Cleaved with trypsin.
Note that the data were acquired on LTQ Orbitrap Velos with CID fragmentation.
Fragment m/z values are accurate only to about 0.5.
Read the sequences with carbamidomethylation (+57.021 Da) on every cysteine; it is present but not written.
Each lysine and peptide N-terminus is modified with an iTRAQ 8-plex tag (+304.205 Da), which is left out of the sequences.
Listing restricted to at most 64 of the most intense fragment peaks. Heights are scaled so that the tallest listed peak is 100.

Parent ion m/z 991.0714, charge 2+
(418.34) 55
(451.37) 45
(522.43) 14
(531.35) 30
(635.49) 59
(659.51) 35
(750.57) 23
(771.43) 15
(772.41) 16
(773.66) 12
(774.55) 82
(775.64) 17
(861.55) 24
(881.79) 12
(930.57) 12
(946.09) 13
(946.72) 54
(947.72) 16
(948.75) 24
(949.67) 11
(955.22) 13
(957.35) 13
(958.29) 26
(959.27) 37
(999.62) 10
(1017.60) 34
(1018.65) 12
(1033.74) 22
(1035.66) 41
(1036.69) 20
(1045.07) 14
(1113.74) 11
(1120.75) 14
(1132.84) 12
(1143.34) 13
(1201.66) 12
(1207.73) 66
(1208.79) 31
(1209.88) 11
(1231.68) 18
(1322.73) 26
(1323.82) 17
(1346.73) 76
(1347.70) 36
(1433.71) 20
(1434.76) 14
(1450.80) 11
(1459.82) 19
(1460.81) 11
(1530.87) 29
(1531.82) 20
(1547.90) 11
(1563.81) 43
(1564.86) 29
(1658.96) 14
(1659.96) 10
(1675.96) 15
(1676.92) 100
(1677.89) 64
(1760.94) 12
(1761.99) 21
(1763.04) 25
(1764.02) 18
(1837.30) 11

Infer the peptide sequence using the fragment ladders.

The precursor has m/z 991.0714 and charge 2+, which gives a neutral mass of 1980.128 Da.

Here is the y series, read from the C-terminus and starting from water plus a proton (19.018):
y1 451.37: +432.35 = K(+304.21)
y2 522.43: +71.06 = A
y3 635.49: +113.06 = L/I
y4 750.57: +115.08 = D
y6 946.72: +196.15 = a gap (could be P + V, in either order)
y7 1033.74: +87.02 = S
y8 1120.75: +87.01 = S
y9 1207.73: +86.98 = S
y10 1322.73: +115.00 = D
y11 1450.80: +128.07 = Q
y12 1563.81: +113.01 = L/I
Mass difference, last y ion to MH+: 417.33 = L/I with the terminal +304.21

b series, read from the N-terminus, starting from a proton (1.007):
b1 418.34: +417.33 = L/I with the terminal +304.21
b2 531.35: +113.01 = L/I
b3 659.51: +128.16 = Q
b4 774.55: +115.04 = D
b5 861.55: +87.00 = S
b7 1035.66: +174.11 = tentatively S + S
b9 1231.68: +196.02 = a gap (could be P + V, in either order)
b10 1346.73: +115.05 = D
b11 1459.82: +113.09 = L/I
b12 1530.87: +71.05 = A
Spacing between the final b ion and MH+ minus water: 432.25 = K(+304.21)

So far the sequence reads LLQDSSS(196.02 Da)DLAK, with masses in place of the unread parts. Mass does not tell L from I, so L stands for either.

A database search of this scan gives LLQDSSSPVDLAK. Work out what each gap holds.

196.02: PV, 196.121 by calculation
Whole peptide: calculated 1980.135 Da, measured 1980.128.

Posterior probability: 99%
Labelled peaks:
451.37	y1
522.43	y2
635.49	y3
750.57	y4
946.72	y6
1033.74	y7
1120.75	y8
1207.73	y9
1322.73	y10
1450.80	y11
1563.81	y12
418.34	b1
531.35	b2
659.51	b3
774.55	b4
861.55	b5
1035.66	b7
1231.68	b9
1346.73	b10
1459.82	b11
1530.87	b12
773.66	y12-H2O^2+
930.57	b6-H2O
1017.60	b7-H2O
775.64	b4 iso1
947.72	y6 iso1
1018.65	b7-H2O iso1
1036.69	b7 iso1
1208.79	y9 iso1
1323.82	y10 iso1
1347.70	b10 iso1
1460.81	b11 iso1
1531.82	b12 iso1
1564.86	y12 iso1